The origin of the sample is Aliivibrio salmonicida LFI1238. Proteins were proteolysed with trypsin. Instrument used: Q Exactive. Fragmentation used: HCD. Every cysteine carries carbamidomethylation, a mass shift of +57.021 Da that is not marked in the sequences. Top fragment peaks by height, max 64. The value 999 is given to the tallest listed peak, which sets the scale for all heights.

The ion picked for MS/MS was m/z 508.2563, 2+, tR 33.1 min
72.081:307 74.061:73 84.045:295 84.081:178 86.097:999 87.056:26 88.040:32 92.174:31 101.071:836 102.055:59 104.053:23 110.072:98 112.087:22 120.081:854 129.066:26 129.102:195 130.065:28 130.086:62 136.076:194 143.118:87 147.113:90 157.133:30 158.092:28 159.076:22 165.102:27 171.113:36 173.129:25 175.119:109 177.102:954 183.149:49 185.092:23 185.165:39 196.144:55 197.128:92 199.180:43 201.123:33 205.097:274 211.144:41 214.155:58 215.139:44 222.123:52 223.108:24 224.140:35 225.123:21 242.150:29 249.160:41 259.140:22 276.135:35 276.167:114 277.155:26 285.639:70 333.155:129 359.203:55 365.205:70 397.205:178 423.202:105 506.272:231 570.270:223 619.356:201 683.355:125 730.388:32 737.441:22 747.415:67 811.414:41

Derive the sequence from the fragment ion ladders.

Converting the precursor at m/z 508.2563 (2+) to neutral mass gives 1014.498 Da.

The y-ion series, read from the C-terminus, with a start of 19.018 (water plus a proton):
y1 175.119: +156.101 = R
y2 276.167: +101.048 = T
y3 423.202: +147.035 = M(+15.99)
y4 570.270: +147.068 = F
y5 683.355: +113.085 = L/I
y6 811.414: +128.059 = Q
From the last y ion to the intact peptide (MH+): 204.09 = a gap (could be F + G, in either order)

b series, N-terminal end first, starting from the mass of a proton (1.007):
b2 205.097: +204.090 = a gap (could be F + G, in either order)
b3 333.155: +128.058 = Q

That gives (204.090 Da)QLFM[Oxidation]TR; these steps do not settle the rest. Any L could be I.

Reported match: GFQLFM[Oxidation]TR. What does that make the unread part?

Gap 204.090 -> GF (204.090)
The whole peptide comes to 1014.496 Da, against 1014.498 measured.

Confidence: almost certain, 99%
Ion assignments: 175.12 is y1; 276.17 is y2; 423.20 is y3; 570.27 is y4; 285.64 is y4^2+; 683.36 is y5; 811.41 is y6; 205.10 is b2; 333.16 is b3; 158.09 is y1-NH3; 259.14 is y2-NH3; 359.20 is y3-CH4SO; 506.27 is y4-CH4SO; 619.36 is y5-CH4SO; 747.42 is y6-CH4SO; 397.21 is y6-H2O^2+; 177.10 is a2; 214.16 is int QL-CO; 242.15 is int QL; 276.14 is int FQ; 74.06 is Imm-T; 84.05 is Imm-Q-NH3; 86.10 is Imm-L/I; 101.07 is Imm-Q; 104.05 is Imm-M; 112.09 is Imm-R-NH3; 120.08 is Imm-F